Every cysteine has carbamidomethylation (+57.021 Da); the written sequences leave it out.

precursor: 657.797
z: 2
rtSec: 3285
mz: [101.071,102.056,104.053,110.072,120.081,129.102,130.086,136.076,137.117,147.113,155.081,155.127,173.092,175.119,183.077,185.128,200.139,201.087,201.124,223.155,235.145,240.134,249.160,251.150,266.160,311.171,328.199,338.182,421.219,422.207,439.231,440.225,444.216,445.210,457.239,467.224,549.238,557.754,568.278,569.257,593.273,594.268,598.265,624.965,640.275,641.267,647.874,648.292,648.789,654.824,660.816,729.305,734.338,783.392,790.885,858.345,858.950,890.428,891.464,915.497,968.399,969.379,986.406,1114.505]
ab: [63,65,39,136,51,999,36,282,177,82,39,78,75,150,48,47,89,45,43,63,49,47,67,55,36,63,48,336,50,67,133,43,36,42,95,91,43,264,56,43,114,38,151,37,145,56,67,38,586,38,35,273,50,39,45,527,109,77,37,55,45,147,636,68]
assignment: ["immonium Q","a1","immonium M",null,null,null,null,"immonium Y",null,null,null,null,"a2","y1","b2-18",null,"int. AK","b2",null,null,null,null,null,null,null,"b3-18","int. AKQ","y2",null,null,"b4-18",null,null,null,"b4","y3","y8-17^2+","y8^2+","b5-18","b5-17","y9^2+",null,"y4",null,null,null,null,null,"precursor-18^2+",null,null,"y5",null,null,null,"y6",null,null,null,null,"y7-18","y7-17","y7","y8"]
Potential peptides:
- Q[Deamidated]AKQEMMEYR - near certain
Modified residues: deamidation on Q1
Chemical formula: C54H87N15O19S2
Monoisotopic mass: 1313.5744 Da
Matched intensity: 60%
Cleavages seen: 9 of 9
Organism: Homo sapiens
Precursor neutral mass: 1313.579 Da
Stretches of unproven order: none

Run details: The biological material was derived from Homo sapiens. Experimental condition: material: prostate tissue, FFPE radical prostatectomy; extract: whole cell protein extract, FASP digest; method: super-SILAC spike-in, SAX fractionation, Q Exactive. Proteins were cut into peptides with trypsin. Fragmented using HCD.